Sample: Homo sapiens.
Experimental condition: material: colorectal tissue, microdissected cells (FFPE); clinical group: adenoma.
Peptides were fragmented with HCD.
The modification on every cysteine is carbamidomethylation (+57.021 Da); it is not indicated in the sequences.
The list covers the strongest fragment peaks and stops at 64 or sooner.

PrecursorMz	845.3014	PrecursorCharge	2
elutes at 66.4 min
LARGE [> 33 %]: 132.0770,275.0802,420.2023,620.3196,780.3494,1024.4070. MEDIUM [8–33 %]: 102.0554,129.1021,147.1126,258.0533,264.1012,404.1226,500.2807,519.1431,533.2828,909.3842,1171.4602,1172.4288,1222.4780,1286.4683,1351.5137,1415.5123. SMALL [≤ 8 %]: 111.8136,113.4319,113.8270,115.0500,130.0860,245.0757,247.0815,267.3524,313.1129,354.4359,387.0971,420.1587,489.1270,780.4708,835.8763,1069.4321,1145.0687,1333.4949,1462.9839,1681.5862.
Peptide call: NCEDM[+15.9949]DECSIRNM (0.99)
Modified residues: oxidation on M5; Formula: C61H100N20O28S4; Precursor mass error: -1.0 ppm; Intensity explained: 70%; Backbone bonds with an ion: 10 of 12; Protein's organism: Homo sapiens; Measured neutral mass: 1688.588 Da
Fragment assignments:
m/z 102.0554: immonium E
m/z 245.0757: int ED
m/z 247.0815: a2
m/z 258.0533: b2-NH3
m/z 264.1012: y2
m/z 275.0802: b2
m/z 387.0971: b3-NH3
m/z 404.1226: b3
m/z 420.2023: y3
m/z 519.1431: b4
m/z 533.2828: y4
m/z 620.3196: y5
m/z 780.3494: y6
m/z 909.3842: y7
m/z 1024.4070: y8
m/z 1171.4602: y9
m/z 1222.4780: y10-CH4SO
m/z 1286.4683: y10
m/z 1351.5137: y11-CH4SO
m/z 1415.5123: y11